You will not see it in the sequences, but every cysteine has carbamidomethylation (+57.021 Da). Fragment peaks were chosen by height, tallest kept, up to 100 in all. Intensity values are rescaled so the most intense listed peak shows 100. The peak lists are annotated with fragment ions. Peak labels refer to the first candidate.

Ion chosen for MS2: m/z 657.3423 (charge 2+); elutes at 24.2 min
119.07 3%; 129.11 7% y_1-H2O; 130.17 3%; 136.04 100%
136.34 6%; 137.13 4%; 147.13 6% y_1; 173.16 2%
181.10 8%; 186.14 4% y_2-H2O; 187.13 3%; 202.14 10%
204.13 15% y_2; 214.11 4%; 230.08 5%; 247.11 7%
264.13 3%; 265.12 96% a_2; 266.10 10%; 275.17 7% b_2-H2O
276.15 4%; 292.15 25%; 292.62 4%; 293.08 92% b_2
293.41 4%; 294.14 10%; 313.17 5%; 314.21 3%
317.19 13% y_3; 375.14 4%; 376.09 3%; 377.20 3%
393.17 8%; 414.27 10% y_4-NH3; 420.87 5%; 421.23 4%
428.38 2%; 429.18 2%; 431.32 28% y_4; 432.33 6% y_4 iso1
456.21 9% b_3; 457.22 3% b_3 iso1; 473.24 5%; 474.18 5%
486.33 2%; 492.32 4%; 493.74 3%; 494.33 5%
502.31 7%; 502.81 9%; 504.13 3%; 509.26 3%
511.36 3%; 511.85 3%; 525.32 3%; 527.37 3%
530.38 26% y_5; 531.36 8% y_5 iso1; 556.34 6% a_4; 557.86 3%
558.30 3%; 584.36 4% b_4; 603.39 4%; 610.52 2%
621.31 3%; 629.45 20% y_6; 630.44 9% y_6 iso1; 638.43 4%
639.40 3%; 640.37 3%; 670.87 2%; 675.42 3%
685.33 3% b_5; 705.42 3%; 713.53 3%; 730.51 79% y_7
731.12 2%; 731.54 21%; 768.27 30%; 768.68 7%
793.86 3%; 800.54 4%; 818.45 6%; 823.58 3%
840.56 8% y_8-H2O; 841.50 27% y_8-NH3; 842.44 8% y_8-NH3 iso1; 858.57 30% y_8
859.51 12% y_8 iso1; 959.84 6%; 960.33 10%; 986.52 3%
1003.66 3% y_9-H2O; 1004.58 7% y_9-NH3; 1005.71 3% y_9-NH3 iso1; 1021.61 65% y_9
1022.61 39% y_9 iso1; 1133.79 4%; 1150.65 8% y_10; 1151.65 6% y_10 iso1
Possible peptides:
#1 YEYQTVVNLGK, 99%
Mods: none; Theoretical neutral mass: 1312.6663 Da; Matched intensity: 60%; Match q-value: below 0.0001; Protein: Fructose-bisphosphate aldolase (Nmar_1078, A9A4J6); Protein positions: 118-128; Taxon: Nitrosopumilus maritimus; Measured neutral mass: 1312.670 Da; Order taken from the database: none

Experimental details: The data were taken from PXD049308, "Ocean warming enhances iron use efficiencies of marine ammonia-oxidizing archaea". In terms of species, the sample is from Nitrosopumilus maritimus SCM1. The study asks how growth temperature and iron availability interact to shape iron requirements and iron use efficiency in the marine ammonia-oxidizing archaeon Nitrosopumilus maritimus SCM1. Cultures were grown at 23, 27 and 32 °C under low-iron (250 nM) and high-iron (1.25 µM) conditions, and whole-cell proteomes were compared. Protease for the digest: trypsin. Data were collected on Orbitrap Fusion. Fragments were measured at unit resolution, so match them within 0.5 m/z.